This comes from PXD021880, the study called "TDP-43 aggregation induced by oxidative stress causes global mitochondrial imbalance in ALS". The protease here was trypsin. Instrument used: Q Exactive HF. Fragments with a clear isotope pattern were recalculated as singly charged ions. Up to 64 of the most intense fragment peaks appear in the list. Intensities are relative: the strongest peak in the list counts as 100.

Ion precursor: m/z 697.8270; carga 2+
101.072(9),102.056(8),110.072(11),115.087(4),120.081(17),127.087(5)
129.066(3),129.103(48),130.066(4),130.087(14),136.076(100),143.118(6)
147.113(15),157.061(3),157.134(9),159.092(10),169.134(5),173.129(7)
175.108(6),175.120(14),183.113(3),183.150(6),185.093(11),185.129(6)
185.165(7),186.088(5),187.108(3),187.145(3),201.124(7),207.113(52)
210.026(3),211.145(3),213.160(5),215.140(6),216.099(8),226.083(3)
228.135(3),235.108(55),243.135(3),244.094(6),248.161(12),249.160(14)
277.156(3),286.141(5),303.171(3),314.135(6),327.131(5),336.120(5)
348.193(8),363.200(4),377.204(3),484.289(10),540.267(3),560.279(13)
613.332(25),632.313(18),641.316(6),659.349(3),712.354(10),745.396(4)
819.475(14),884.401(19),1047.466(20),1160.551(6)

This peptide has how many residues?
Its length is 11 residues.

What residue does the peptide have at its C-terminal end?
Lysine (K)

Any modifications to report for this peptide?
Yes, as follows: carbamidomethylation on D5.

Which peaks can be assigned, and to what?
m/z 147.113: y1+ +K
m/z 248.161: y2+ +T
m/z 377.204: y3+ +E
m/z 540.267: y4+ +Y
m/z 641.316: y5+ +T
m/z 712.354: y6+ +A
m/z 884.401: y7+ +D[Carbamidomethyl]
m/z 1047.466: y8+ +Y
m/z 1160.551: y9+ +L
m/z 235.108: b2+ +YA
m/z 348.193: b3+ +L
m/z 129.103: y1-H2O+
m/z 130.087: y1-NH3+
m/z 207.113: a2+
m/z 157.134: internal AL-CO
m/z 185.129: internal AL
m/z 216.099: internal D[Carbamidomethyl]A-CO
m/z 244.094: internal D[Carbamidomethyl]A
m/z 249.160: internal LY-CO
m/z 277.156: internal LY
m/z 336.120: internal YD[Carbamidomethyl]
m/z 102.056: imm. E
m/z 136.076: imm. Y

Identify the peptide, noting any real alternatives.
YALYD[Carbamidomethyl]ATYETK (90%)

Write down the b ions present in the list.
b2 and b3.

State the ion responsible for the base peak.
Identity of m/z 136.076: imm. Y - the immonium ion of tyrosine.

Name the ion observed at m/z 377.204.
Ion: y3+. m/z: 377.204. Corresponds to the last 3 residues (ETK), charge 1+.

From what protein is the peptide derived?
Cofilin-1 (Cfl1, P18760), residues 82 to 92 (shared; other genes: 1).